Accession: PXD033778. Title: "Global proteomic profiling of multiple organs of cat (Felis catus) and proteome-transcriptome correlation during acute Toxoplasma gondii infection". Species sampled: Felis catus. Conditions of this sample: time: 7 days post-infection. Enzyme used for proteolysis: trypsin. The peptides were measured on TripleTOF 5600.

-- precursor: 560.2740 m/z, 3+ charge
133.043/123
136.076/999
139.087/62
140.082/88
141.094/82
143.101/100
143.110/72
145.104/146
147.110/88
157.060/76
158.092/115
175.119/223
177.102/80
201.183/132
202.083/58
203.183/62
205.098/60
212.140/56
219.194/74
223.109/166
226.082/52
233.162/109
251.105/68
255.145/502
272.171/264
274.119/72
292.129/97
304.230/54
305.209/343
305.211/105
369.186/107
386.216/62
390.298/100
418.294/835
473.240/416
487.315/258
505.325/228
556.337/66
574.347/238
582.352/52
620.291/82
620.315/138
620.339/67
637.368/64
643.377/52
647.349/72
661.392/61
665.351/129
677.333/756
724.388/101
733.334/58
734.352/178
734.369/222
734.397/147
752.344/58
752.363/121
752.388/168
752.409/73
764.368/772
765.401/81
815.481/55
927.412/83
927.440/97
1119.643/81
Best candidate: [iTRAQ8plex]-LSC[Carbamidomethyl]SYSGFSNPR
ID confidence: 99%
Other contenders: none
Mods: an iTRAQ 8-plex tag on the N-terminus and carbamidomethylation on C3
Chemical formula: C65[13C]7H111N20[15N]O23S
Theoretical neutral mass: 1677.8088 Da
Bonds covered: 11 of 11
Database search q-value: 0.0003
From protein: Junctional adhesion molecule A (F11R, Q2WGK2)
Residues: 47-58
Neutral mass: 1677.800 Da
Residues whose order the peaks leave open: none
Assignments:
133.043: C(cam) immonium
136.076: Y immonium
158.092: y1-NH3
175.119: y1
177.102: internal GF-CO
202.083: internal SN
205.098: internal GF
255.145: y2-NH3
272.171: y2
274.119: internal SGF-H2O
292.129: internal SGF
305.211: intact tag
369.186: y3-NH3
386.216: y3
390.298: a1
418.294: b1
473.240: y4
487.315: b2-H2O
505.325: b2
620.315: y5
637.368: a3
647.349: b3-H2O
665.351: b3
677.333: y6
734.369: b4-H2O
752.388: b4
764.368: y7
927.440: y8